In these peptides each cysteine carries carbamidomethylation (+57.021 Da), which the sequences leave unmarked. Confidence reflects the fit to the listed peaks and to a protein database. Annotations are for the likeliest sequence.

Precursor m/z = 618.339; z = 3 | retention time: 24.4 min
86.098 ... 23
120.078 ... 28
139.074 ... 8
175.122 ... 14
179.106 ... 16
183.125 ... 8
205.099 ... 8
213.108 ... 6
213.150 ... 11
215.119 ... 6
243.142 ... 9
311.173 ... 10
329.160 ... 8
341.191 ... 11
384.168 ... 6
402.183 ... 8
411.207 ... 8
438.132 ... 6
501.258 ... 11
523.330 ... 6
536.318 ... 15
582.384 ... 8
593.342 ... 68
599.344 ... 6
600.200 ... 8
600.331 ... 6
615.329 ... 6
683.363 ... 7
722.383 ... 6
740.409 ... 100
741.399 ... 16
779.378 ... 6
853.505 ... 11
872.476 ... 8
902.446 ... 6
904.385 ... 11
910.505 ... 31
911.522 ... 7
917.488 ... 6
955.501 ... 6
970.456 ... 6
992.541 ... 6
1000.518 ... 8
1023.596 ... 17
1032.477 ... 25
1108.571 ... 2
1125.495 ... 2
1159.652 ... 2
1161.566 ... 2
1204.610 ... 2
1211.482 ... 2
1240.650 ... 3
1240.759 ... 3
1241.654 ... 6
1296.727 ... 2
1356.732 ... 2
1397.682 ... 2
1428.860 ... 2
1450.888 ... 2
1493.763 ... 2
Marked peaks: [(86.098, "imm(L/I)"), (120.078, "imm(F)"), (175.122, "y1"), (205.099, "internal FG"), (402.183, "internal IQC"), (501.258, "b4"), (536.318, "y4"), (593.342, "y5"), (683.363, "b6-H2O"), (740.409, "y6"), (853.505, "y7"), (910.505, "y8"), (1000.518, "b9"), (1023.596, "y9")]
Possible sequences:
1. VIQCISELGIFGVYVR (prob. 99%)
Modified residues: only the fixed ones
Calculated mass: 1851.9917 Da
Matched intensity: 54%
Cleavages seen: 8 of 15
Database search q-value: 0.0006
Source protein: Glutathione synthetase (GSS, Q5EAC2)
Neutral mass: 1851.995 Da
Stretches of unproven order: V1-C4, I5-E7, V13-V15

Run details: Organism(s): Bos taurus. The peptides come from proteins digested with trypsin. Instrument of acquisition: TripleTOF 5600.